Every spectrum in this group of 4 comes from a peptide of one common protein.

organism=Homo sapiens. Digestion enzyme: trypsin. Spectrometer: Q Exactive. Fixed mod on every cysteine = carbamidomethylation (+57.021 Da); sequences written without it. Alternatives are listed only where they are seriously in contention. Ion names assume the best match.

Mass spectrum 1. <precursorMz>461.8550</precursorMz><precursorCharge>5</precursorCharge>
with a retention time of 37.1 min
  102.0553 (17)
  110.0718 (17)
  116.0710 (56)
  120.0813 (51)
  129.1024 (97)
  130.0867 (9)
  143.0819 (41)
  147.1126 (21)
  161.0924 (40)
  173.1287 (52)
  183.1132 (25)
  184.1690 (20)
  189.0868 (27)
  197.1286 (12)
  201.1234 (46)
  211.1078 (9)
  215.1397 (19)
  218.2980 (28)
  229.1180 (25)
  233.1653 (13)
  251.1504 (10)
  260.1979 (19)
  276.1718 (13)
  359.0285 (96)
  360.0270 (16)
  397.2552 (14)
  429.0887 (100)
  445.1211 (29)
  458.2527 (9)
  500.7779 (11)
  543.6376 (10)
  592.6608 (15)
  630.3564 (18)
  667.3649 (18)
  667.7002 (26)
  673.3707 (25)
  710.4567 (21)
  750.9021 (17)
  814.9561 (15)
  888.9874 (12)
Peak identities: 147.11 (y(1)), 260.20 (y(2)), 397.26 (y(3)), 710.46 (y(6)), 750.90 (y(12)²⁺), 814.96 (y(13)²⁺), 543.64 (y(13)³⁺), 592.66 (y(14)³⁺), 630.36 (y(15)³⁺), 673.37 (y(16)³⁺), 189.09 (b(2)), 129.10 (y(1)-H2O), 130.09 (y(1)-NH3), 161.09 (a(2)), 458.25 (p-H2O⁵⁺), 102.06 (immonium E), 110.07 (immonium H), 120.08 (immonium F)
Suggested sequence: STVELFKFQEEEKSLLHLK
Chance of being right: 99%
Other candidates: none close

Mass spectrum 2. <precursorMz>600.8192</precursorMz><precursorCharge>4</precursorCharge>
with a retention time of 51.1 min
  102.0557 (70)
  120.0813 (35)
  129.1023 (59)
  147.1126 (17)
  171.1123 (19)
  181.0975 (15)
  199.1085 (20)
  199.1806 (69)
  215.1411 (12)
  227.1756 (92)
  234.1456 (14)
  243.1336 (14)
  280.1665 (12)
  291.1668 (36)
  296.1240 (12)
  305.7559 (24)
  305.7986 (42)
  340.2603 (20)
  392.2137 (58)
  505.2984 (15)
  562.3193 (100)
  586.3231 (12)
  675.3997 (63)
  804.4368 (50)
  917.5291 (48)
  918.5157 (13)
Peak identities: 147.11 (y(1)), 234.15 (y(2)), 291.17 (y(3)), 392.21 (y(4)), 505.30 (y(5)), 562.32 (y(6)), 675.40 (y(7)), 804.44 (y(8)), 917.53 (y(9)), 227.18 (b(2)), 340.26 (b(3)), 586.32 (b(5)), 129.10 (y(1)-H2O), 199.18 (a(2)), 171.11 (internal LG), 181.10 (internal PT-H2O), 199.11 (internal PT), 215.14 (internal IT), 243.13 (internal LE), 102.06 (immonium E)
Suggested sequence: ILLMDLNEEDPTVLELGITGSK
Chance of being right: 99%
Other candidates: none close

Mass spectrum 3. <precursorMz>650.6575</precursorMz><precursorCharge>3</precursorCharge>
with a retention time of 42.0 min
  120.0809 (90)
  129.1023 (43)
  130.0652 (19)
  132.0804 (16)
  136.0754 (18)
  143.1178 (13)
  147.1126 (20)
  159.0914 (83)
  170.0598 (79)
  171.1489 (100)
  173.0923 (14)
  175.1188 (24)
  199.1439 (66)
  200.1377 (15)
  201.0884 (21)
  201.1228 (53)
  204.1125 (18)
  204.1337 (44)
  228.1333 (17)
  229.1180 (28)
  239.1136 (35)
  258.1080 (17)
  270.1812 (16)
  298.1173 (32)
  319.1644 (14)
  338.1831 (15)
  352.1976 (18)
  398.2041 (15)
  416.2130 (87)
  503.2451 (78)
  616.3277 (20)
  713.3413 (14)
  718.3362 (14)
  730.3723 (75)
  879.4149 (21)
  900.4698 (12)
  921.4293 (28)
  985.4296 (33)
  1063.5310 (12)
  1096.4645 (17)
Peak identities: 147.11 (y(1)), 204.13 (y(2)), 319.16 (y(3)), 416.21 (y(4)), 503.25 (y(5)), 616.33 (y(6)), 730.37 (y(7)), 900.47 (y(9)), 199.14 (b(2)), 270.18 (b(3)), 718.34 (b(7)), 129.10 (y(1)-H2O), 398.20 (y(4)-H2O), 713.34 (y(7)-NH3), 171.15 (a(2)), 173.09 (internal AE-CO), 200.14 (internal IN-CO), 201.09 (internal AE), 201.12 (internal IS), 228.13 (internal IN), 258.11 (internal AEG), 120.08 (immonium F)
Suggested sequence: VVAEGFDFANGINISPDGK
Chance of being right: 99%
Other candidates: none close

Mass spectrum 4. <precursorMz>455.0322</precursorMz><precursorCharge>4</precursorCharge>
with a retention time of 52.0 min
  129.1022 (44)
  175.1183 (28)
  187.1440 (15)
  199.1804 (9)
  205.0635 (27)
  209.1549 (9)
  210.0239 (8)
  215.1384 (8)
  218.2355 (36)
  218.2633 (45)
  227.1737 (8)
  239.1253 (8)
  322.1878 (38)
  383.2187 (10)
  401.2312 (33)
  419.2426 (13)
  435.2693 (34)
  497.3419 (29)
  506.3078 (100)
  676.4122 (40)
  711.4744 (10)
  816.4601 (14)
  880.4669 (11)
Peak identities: 175.12 (y(1)), 322.19 (y(2)), 435.27 (y(3)), 506.31 (y(4)), 676.41 (y(6)), 880.47 (y(8)), 497.34 (b(5)), 711.47 (b(7)), 187.14 (internal LT-CO), 199.18 (internal LI-CO), 205.06 (internal GM(ox)), 215.14 (internal LT), 227.17 (internal LI)
Suggested sequence: AKLIALTLLGM(ox)GLALFR
Chance of being right: 99%
Other candidates: none close

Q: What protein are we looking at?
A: Serum paraoxonase/arylesterase 1 (PON1, P27169).

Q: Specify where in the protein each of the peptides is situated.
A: AKLIALTLLGMGLALFR (2-18), ILLMDLNEEDPTVLELGITGSK (85-106), STVELFKFQEEEKSLLHLK (139-157), VVAEGFDFANGINISPDGK (215-233).

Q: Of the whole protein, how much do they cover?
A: Of the 355 residues in the protein, the peptides cover 77, or 22%.